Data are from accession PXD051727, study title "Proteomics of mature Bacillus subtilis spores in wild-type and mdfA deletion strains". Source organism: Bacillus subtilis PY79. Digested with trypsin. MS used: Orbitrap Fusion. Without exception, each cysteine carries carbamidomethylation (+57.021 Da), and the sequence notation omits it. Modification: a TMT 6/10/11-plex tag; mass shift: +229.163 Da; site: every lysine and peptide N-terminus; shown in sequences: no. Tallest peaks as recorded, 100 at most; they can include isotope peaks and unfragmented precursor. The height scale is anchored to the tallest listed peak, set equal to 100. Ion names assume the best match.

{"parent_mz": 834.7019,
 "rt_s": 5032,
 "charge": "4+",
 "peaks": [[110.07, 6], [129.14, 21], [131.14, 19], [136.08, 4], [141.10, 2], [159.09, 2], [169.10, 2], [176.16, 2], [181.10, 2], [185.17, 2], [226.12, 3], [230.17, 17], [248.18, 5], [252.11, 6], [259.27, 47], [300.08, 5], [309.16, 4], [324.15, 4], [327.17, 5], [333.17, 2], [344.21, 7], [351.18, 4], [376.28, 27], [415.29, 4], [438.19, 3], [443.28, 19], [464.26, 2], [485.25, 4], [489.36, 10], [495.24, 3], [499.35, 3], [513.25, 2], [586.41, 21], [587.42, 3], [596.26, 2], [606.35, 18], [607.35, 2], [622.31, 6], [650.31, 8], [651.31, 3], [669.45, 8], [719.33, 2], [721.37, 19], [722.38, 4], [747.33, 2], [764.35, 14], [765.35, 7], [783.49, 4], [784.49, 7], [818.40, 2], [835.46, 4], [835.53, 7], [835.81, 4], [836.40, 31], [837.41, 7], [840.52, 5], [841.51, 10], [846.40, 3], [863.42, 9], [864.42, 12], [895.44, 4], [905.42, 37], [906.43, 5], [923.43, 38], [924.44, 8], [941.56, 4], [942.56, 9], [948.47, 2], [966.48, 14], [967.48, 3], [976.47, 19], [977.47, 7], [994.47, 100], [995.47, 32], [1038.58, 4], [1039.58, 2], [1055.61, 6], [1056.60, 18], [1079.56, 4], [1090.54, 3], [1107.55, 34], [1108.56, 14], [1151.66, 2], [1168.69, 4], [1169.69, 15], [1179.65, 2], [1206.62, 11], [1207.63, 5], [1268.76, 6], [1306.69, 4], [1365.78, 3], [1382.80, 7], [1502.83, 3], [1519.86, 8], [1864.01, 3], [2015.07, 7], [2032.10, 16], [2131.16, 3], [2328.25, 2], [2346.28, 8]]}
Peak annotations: 376.28 is y1 +K; 489.36 is y2 +L; 586.41 is y3 +P; 669.45 is y4 +T(-18.01); 783.49 is y5 +N; 840.52 is y6 +G; 941.56 is y7 +T; 1055.61 is y8 +N; 1168.69 is y9 +I; 344.21 is b1 +N; 443.28 is b2 +V; 606.35 is b3 +Y; 721.37 is b4 +D; 836.40 is b5 +D; 923.43 is b6 +S; 994.47 is b7 +A; 1107.55 is b8 +I; 1206.62 is b9 +V; 1038.58 is y8-NH3; 1151.66 is y9-NH3; 905.42 is b6-H2O; 976.47 is b7-H2O; 415.29 is a2; 895.44 is a6; 966.48 is a7; 1079.56 is a8; 141.10 is internal-PA-CO; 169.10 is internal-PA; 181.10 is internal-T(-18.01)P; 226.12 is internal-PAG; 252.11 is internal-HN; 324.15 is internal-WH; 327.17 is internal-PAGT; 351.18 is internal-HNV; 438.19 is internal-WHN; 464.26 is internal-HNVI; 513.25 is internal-PAGTW; 650.31 is internal-PAGTWH; 110.07 is Imm-H; 136.08 is Imm-Y; 159.09 is Imm-W; 230.17 is intact tag; 129.14 is reporter; 131.14 is reporter; 587.42 is y3 iso1; 607.35 is b3 iso1; 651.31 is internal-PAGTWH iso1; 722.38 is b4 iso1; 837.41 is b5 iso1; 906.43 is b6-H2O iso1; 924.44 is b6 iso1; 967.48 is a7 iso1; 977.47 is b7-H2O iso1; 995.47 is b7 iso1; 1039.58 is y8-NH3 iso1; 1108.56 is b8 iso1; 1207.63 is b9 iso1
First choice: NVYDDSAIVVPAGTWHNVINTGNT(-18.01)PLK
P(correct): 0.90
Also possible: none in contention
Elemental formula: C145[13C]8H237N37[15N]2O44
Theoretical neutral mass: 3334.7716 Da
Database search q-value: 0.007
Protein match: Uncharacterized protein YrkC (yrkC, P54430)
Residues: 133-159
Species: Bacillus subtilis
Residues the ladder does not order: V10-V18